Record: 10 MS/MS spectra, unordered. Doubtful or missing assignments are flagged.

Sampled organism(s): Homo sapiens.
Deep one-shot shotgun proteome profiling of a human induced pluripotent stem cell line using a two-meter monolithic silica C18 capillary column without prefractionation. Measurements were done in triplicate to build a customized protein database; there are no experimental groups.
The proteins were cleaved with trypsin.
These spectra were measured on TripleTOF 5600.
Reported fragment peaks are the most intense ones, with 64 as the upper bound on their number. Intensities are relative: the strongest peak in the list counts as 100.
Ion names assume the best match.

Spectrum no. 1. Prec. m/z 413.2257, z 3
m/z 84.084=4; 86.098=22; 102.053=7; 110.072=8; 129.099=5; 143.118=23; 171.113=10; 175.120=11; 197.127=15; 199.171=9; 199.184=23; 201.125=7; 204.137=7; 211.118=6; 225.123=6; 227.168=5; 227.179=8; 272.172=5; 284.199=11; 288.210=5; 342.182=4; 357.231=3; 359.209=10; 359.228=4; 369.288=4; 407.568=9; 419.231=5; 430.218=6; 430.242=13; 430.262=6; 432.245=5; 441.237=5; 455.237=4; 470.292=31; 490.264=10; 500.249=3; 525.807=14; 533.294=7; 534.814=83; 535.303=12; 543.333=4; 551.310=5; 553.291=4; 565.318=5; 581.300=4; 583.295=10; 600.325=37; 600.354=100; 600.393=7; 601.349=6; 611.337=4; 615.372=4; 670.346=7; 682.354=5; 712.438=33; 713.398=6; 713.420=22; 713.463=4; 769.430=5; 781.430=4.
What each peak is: none made
Shortlist: not identified

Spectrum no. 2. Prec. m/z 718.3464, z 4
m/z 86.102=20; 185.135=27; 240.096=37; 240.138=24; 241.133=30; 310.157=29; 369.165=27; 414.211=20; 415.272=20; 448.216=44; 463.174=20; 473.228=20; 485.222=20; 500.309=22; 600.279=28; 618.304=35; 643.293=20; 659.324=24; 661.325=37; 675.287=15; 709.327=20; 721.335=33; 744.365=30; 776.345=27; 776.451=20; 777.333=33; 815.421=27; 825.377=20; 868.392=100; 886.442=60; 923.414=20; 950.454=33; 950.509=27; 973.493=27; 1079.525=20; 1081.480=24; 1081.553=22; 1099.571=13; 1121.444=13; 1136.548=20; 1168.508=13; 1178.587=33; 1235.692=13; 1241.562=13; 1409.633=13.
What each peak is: none made
Shortlist: not identified

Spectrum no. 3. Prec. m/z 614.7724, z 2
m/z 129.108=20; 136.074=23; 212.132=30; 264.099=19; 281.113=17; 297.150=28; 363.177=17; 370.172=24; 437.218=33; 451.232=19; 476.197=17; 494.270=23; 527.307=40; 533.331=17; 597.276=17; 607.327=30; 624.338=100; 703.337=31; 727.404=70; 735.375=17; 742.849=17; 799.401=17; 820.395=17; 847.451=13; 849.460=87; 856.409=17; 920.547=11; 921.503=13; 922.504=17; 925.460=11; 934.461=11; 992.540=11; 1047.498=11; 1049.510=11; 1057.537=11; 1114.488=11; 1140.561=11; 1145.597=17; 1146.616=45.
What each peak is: none made
Shortlist: unidentified

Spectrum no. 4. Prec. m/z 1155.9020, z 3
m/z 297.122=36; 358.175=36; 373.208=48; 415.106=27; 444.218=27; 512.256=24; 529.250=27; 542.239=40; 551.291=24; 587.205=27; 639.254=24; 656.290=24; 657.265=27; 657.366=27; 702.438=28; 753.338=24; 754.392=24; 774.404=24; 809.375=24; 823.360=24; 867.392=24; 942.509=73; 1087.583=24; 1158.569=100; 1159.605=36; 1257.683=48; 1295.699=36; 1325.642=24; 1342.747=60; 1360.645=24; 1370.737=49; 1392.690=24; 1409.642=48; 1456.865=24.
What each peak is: none made
Shortlist: no confident match

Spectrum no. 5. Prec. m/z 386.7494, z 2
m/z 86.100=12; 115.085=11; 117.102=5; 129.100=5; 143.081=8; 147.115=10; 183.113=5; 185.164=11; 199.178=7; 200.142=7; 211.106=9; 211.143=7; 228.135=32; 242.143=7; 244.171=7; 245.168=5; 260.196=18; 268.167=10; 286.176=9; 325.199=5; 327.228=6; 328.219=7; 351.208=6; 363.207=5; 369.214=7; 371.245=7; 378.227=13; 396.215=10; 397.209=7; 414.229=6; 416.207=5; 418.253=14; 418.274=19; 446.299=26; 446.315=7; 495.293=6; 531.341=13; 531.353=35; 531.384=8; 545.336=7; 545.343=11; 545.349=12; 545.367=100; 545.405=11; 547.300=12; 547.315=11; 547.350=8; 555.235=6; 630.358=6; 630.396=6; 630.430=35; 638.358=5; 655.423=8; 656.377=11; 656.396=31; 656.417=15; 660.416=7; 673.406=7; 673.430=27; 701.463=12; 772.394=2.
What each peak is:
- 147.115: y1
- 260.196: y2
- 446.299: y4
- 545.367: y5
- 673.430: y6
- 228.135: b2
- 414.229: b4
- 655.423: y6-H2O
- 656.396: y6-NH3
- 211.106: b2-NH3
- 397.209: b4-NH3
- 495.293: b5-H2O
- 200.142: a2
- 268.167: internal VSV-H2O
- 286.176: internal VSV
Shortlist:
1) VQVSVLK	probable
Mass error: -1.5 ppm
Explained intensity: 41%
Bonds covered: 6 of 6
From protein: Argininosuccinate synthase (ASS1, P00966)
Position in protein: 349-355
Order not fixed by the main ion series: none

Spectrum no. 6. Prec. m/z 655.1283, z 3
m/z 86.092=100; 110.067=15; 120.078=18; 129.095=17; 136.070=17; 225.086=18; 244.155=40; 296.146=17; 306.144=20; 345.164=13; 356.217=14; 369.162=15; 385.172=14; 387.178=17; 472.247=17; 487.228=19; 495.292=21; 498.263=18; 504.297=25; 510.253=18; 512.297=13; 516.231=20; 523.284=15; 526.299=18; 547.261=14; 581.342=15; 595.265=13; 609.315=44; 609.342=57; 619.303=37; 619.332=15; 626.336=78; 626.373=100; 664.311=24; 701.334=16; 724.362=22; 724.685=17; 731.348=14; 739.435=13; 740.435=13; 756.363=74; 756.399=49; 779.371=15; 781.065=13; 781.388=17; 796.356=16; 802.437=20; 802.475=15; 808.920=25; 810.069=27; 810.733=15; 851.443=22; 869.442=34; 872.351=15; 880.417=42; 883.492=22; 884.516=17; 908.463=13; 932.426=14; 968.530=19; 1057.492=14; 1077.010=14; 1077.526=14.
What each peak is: none made
Shortlist: not identified

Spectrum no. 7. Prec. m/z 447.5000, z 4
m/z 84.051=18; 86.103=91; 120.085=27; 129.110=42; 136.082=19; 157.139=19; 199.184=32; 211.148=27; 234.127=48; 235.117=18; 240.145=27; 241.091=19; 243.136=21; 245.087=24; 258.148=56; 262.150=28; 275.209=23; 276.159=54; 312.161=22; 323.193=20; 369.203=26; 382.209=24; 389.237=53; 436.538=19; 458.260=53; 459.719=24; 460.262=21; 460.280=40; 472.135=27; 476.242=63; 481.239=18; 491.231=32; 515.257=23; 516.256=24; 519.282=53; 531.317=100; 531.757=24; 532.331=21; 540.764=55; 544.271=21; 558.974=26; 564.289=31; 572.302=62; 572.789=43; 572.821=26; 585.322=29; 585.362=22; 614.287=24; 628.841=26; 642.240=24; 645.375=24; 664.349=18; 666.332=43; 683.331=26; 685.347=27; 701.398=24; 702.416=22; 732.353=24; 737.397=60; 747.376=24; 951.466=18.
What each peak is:
- 276.159: y2
- 389.237: y3
- 460.280: y4
- 531.317: y5
- 572.302: b10++
- 628.841: b11++
- 664.349: b12++
- 258.148: y2-H2O
- 199.184: a2
- 481.239: internal LETH
Shortlist:
1) LLETHIHNQGLAAIEK	favoured

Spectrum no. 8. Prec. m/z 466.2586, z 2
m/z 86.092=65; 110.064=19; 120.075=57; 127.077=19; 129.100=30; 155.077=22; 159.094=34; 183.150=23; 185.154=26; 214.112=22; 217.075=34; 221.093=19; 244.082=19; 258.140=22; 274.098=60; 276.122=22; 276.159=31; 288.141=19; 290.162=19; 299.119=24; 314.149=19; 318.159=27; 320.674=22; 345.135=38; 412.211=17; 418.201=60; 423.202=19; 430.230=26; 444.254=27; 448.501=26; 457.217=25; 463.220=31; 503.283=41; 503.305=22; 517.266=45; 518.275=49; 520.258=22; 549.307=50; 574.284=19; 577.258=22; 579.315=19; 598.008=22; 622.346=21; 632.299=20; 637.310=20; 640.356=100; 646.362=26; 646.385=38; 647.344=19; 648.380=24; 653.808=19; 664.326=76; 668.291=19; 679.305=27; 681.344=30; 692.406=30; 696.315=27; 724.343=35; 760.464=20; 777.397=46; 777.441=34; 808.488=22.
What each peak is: none made
Shortlist: no confident match

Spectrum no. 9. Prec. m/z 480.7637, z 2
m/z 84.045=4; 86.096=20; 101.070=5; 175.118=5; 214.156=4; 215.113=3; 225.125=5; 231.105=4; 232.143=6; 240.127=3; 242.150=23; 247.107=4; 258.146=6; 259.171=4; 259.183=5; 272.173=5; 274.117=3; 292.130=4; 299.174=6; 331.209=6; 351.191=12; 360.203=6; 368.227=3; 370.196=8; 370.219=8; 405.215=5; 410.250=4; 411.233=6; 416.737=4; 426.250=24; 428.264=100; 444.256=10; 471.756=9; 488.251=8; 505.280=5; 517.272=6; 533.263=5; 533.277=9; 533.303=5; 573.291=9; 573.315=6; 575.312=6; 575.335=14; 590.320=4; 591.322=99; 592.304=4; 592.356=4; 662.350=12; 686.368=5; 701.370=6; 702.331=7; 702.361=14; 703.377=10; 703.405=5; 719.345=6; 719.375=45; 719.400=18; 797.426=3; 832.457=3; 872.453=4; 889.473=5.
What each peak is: none made
Shortlist: unidentified

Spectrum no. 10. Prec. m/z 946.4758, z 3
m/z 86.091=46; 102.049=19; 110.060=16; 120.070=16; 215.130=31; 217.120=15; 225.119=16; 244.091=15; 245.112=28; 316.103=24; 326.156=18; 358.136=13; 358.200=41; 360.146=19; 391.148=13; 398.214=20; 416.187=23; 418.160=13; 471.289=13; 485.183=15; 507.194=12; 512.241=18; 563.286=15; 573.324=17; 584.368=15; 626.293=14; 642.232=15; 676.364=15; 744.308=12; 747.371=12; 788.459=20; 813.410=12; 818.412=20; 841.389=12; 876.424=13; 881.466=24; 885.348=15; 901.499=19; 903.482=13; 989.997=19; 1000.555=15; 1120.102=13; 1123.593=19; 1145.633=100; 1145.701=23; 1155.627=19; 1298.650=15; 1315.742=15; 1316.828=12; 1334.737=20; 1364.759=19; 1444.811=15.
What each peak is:
- 1298.650: y23++
- 1145.633: b12
- 881.466: b17++
Shortlist:
1) GLAVGIALVMYGRMEEADALIESLC[+57.0215]R	outside chance
2) EITFENGEELTEEGLPFLILFHMK picked at isotope +1	outside chance
Different peptides fit this precursor.